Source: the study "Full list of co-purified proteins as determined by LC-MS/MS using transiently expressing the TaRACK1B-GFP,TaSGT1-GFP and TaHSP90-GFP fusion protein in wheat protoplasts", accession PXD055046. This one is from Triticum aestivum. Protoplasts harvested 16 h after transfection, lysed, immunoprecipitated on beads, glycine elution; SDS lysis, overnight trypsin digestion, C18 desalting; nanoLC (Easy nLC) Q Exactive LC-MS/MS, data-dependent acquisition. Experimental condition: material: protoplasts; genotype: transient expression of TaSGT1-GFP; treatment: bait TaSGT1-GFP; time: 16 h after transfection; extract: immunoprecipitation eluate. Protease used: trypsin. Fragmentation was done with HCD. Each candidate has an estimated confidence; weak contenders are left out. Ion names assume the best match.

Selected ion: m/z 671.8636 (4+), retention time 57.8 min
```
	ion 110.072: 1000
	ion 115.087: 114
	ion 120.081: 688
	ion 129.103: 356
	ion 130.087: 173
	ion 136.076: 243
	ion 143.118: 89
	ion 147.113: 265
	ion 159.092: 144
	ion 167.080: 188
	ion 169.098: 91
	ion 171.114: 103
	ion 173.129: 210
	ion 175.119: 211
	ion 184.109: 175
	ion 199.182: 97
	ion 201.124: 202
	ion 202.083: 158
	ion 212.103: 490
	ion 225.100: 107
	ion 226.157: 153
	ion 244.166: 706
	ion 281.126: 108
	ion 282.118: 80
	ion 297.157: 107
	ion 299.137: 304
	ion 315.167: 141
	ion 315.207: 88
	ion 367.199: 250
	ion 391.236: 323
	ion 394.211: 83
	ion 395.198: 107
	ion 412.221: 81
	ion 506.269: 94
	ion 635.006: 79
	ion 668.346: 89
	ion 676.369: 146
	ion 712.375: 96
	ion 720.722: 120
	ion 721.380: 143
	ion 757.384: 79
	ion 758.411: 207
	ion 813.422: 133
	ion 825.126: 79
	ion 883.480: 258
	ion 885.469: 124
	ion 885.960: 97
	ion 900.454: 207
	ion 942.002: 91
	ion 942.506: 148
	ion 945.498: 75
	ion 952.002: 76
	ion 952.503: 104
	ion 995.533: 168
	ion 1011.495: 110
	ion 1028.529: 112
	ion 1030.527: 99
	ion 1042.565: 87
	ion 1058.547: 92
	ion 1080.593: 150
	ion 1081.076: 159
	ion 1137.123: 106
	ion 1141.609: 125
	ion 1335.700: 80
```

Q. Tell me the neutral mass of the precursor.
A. Evaluating 4 × (m/z − 1.00728) gives 2683.425 Da.

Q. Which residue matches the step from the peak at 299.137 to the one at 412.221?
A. A difference of 113.084 is observed; it matches leucine or isoleucine (L/I), residue mass 113.084.

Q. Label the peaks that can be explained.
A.
110.072 Imm-H
120.081 Imm-F
129.103 y1-H2O
130.087 y1-NH3
143.118 internal LG-CO
147.113 y1
171.114 internal LG
173.129 internal SI-CO
184.109 a2
201.124 internal SI
202.083 internal NS
212.103 b2
225.100 internal SH
226.157 y2-H2O
244.166 y2
281.126 b3-H2O
297.157 internal NSI-H2O
299.137 b3
315.167 internal NSI
391.236 y3
394.211 b4-H2O
395.198 b4-NH3
412.221 b4
506.269 y4
635.006 y17^3
668.346 y12^2
676.369 y6
720.722 y20^3
758.411 y21^3
813.422 y7
825.126 y23^3
883.480 y16^2
900.454 y8
952.002 y17^2
952.503 y17^2 13C
995.533 y18^2
1011.495 y9-NH3
1028.529 y9
1080.593 y20^2
1081.076 b21-H2O^2
1137.123 y21^2
1141.609 y10
1335.700 y12

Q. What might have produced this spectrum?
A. PNSILGLSHGFLLGHLQSHGLDFPK (prob. 0.99)

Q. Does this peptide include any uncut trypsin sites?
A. It has none.